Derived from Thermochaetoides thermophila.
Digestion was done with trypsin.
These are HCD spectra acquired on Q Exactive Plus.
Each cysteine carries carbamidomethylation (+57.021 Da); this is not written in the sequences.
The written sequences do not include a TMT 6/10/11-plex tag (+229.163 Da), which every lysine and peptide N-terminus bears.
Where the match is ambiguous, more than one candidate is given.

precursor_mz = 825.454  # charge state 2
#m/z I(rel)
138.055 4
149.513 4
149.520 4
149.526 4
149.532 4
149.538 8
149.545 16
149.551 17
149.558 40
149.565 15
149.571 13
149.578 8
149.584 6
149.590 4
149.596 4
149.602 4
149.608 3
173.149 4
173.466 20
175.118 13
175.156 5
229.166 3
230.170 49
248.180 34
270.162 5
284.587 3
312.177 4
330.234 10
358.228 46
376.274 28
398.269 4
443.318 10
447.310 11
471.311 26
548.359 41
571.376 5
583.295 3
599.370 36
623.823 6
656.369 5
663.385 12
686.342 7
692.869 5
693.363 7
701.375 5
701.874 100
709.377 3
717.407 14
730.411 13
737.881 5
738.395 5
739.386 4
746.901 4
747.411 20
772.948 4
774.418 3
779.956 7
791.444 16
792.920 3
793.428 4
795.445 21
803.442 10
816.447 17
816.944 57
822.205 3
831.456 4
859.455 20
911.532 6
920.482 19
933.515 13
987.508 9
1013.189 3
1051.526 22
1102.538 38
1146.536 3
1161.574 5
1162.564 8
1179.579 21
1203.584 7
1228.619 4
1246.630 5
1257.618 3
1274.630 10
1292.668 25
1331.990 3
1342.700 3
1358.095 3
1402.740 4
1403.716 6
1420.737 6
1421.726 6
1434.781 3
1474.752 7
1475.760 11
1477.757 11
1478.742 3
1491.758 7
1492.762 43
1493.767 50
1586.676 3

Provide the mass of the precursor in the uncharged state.
Neutral mass: 1648.893 Da; formula: (m/z − 1.00728) × 2.

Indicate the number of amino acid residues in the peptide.
The peptide has 10 residues.

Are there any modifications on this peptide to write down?
No.

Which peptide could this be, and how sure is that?
QIQMEQDTAK (fairly high)

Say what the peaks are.
230.170 -> cleaved tag, 358.228 -> b1, 548.359 -> y3, 1102.538 -> b7, 599.370 -> b3, 376.274 -> y1, 471.311 -> b2, 1292.668 -> y9, 1051.526 -> y7, 1179.579 -> y8, 859.455 -> b5, 920.482 -> y6, 816.447 -> prec-H2O(2+), 791.444 -> y5, 730.411 -> b4, 663.385 -> y4, 447.310 -> y2, 330.234 -> a1, 443.318 -> a2, 1274.630 -> b9, 987.508 -> b6, 1162.564 -> y8-NH3, 1203.584 -> b8, 1161.574 -> y8-H2O, 1246.630 -> a9, 571.376 -> a3, 831.456 -> a5, 774.418 -> y5-NH3

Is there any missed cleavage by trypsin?
Zero.

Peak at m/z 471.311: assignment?
The m/z 471.311 peak is b2, meaning the first 2 residues (QI), charge 1+.

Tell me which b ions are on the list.
b1, b2, b3, b4, b5, b6, b7, b8 and b9.